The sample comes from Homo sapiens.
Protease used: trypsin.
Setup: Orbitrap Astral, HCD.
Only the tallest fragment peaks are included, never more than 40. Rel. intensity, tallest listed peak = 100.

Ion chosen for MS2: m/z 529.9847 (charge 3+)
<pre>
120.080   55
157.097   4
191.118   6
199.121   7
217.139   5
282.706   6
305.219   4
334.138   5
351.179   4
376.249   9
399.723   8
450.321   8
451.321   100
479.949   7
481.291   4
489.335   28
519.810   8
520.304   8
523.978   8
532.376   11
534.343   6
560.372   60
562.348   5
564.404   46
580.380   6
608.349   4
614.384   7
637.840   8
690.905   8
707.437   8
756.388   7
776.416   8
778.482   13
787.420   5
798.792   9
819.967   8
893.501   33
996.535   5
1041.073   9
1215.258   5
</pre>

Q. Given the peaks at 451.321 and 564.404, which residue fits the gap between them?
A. The match is leucine or isoleucine (L/I): gap 113.083, residue mass 113.084.

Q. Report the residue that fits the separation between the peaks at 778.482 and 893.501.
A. The gap comes to 115.019. The residue that fits is aspartate (D), residue mass 115.027.

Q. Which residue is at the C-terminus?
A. Lysine (K)

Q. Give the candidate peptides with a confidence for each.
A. (+304.21)-AIAFADMLK(+304.21)
How sure: 99%

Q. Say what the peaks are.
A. y(1) at 451.321, b(3) at 560.372, Imm-F at 120.080, y(2) at 564.404, b(6) at 893.501, b(2) at 489.335, b(5) at 778.482, a(3) at 532.376, b(1) at 376.249, b(4) at 707.437, parent-H2O^3 at 523.978, y(2)^2 at 282.706, internal-FAD at 334.138

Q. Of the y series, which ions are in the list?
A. y1 and y2.

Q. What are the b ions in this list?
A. b1, b2, b3, b4, b5 and b6.

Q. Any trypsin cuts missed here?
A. Zero.